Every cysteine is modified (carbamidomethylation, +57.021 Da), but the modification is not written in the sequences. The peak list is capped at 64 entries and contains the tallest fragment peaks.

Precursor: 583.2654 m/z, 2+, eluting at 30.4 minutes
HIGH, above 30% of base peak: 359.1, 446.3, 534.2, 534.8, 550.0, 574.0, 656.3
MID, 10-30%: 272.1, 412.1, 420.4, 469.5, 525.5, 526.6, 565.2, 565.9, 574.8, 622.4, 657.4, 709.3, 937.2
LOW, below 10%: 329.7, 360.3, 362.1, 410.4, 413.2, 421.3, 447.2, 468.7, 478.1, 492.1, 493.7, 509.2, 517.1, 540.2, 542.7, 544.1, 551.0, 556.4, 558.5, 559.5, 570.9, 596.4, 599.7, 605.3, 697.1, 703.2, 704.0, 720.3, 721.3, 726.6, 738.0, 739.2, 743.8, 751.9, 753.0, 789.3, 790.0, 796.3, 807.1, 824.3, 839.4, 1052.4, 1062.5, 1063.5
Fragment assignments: y2 = 272.1; y3 = 359.1; y4 = 446.3; y6 = 656.3; y8 = 937.2; y8^2 = 469.5; y9 = 1052.4; b6 = 720.3; y8-H3PO4 = 839.4; y8-H3PO4^2 = 420.4; b4-H2O = 492.1; b5-H3PO4 = 509.2; b6-H3PO4 = 622.4; b6-NH3 = 703.2; b7-H3PO4 = 709.3; b7-H2O = 789.3; b8-H3PO4 = 796.3; b4-H3PO4 or y7^2 = 412.1; prec-H3PO4^2 = 534.2; prec-H2O^2 = 574.0; y3+i = 360.3; y4+i = 447.2; y6+i = 657.4
Likeliest peptide: LDNS(ph)PISSPR (0.99)
Modifications: phosphorylation on S4 | Chemical formula: C45H77N14O20P | Monoisotopic mass: 1164.5176 Da | Bonds covered: 6 of 9 | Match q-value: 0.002 | Source protein: Zinc finger, C3H1-type containing (Zfc3h1, B2RT41)

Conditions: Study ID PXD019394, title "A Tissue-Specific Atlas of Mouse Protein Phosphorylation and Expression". Material from Mus musculus was analysed. Digestion enzyme: trypsin. Acquired on LTQ Orbitrap with CID. Expect fragment mass errors of up to 0.5 m/z.